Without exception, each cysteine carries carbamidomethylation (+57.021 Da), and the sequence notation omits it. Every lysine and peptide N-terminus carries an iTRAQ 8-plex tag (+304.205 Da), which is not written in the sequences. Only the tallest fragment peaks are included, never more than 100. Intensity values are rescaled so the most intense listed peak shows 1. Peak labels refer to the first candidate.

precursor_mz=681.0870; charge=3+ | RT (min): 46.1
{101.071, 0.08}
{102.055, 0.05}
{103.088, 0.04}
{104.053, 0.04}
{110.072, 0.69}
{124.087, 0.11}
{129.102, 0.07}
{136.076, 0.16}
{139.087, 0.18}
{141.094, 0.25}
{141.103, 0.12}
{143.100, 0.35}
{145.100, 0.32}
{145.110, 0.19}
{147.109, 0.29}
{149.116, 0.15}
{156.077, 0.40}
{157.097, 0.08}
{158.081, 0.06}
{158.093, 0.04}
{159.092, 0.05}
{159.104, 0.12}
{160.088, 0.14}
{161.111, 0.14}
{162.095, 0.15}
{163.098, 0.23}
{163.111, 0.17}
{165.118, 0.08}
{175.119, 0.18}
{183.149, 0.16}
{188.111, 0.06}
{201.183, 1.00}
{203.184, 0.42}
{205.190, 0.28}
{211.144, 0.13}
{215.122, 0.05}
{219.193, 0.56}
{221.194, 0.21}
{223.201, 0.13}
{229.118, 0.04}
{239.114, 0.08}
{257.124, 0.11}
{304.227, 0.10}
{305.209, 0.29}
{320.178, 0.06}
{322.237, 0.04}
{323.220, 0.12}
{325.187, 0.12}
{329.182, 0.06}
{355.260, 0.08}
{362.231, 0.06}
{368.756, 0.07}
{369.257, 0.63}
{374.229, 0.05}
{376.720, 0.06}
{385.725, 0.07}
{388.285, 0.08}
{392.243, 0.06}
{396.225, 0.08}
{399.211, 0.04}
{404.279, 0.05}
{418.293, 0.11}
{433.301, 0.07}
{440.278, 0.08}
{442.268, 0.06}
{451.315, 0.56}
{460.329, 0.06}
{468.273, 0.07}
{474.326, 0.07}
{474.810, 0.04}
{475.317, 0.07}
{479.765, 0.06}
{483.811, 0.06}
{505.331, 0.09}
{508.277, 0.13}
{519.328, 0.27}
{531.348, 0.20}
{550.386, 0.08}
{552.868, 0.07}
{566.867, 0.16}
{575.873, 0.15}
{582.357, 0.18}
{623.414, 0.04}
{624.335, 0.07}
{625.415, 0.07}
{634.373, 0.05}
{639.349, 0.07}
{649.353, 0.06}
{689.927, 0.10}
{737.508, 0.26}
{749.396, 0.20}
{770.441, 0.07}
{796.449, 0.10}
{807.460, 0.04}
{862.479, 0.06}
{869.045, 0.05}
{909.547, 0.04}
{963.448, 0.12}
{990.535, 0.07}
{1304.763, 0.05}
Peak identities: 369.257 -> b1^2+; 451.315 -> y1; 305.209 -> cleaved tag; 737.508 -> b1; 531.348 -> b4^2+; 582.357 -> y2; 566.867 -> b5^2+; 796.449 -> y4; 474.326 -> b3^2+; 1304.763 -> y9; 909.547 -> y5; 104.053 -> immonium M; 623.414 -> b6^2+
Peptide candidates: {"KPLNALDVMK": "99%"}
PTMs: only the fixed ones | Chemical formula: C71[13C]21H161N22[15N]3O23S | Theoretical neutral mass: 2040.2533 Da

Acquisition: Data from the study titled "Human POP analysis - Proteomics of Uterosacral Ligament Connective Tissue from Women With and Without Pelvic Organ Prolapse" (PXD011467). In terms of species, the sample is from Homo sapiens. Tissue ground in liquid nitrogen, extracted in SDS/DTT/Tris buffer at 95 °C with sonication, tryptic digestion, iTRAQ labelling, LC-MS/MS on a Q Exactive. Sample conditions: material: uterosacral ligament connective tissue. The digesting enzyme was trypsin. The instrument was Q Exactive.